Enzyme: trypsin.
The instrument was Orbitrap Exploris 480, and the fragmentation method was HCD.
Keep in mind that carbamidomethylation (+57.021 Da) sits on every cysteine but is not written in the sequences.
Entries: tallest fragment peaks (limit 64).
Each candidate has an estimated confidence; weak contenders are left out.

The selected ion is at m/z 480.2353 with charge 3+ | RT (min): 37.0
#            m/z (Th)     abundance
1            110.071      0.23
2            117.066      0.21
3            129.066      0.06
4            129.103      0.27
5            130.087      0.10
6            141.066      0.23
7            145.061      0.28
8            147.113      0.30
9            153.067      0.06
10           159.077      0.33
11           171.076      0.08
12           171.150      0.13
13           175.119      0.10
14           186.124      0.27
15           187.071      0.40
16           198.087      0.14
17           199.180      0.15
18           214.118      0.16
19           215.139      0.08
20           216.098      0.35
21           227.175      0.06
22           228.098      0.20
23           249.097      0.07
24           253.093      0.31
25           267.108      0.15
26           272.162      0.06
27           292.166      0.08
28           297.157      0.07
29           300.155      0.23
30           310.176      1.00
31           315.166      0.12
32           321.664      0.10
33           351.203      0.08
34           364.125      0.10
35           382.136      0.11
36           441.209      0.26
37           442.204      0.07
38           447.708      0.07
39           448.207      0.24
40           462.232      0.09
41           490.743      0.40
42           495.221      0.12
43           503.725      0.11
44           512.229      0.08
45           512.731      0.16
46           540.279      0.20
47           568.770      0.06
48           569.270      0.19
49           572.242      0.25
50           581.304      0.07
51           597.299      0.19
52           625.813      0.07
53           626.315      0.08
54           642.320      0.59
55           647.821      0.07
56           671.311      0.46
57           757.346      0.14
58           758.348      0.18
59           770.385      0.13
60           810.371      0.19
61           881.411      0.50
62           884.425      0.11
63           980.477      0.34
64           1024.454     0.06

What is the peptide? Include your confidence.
{"GSTNVVANDRDYK": "99%"}

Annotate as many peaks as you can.
310.176 is y2+, 881.411 is y7+, 490.743 is y8++, 980.477 is y8+, 147.113 is y1+, 145.061 is b2+, 129.103 is y1-H2O+, 441.209 is y7++, 117.066 is a2+, 540.279 is y9++, 228.098 is b3-H2O+, 810.371 is y6+, 597.299 is y10++, 315.166 is int TNV, 130.087 is y1-NH3+, 292.166 is y2-H2O+, 297.157 is int TNV-H2O, 647.821 is y11++, 581.304 is y4+

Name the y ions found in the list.
y1, y2, y4, y6, y7, y8, y9, y10 and y11.

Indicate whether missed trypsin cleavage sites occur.
The enzyme failed to cut after R10, giving a count of 1.

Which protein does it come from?
Glutamate synthase [NADPH] small chain (gltD, Q1MBW0, Rhizobium johnstonii), residues 427 to 439; the same sequence is also encoded elsewhere (other genes: 9).

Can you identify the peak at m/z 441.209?
The signal at m/z 441.209 is annotated y7++: the last 7 residues (ANDRDYK), charge 2+.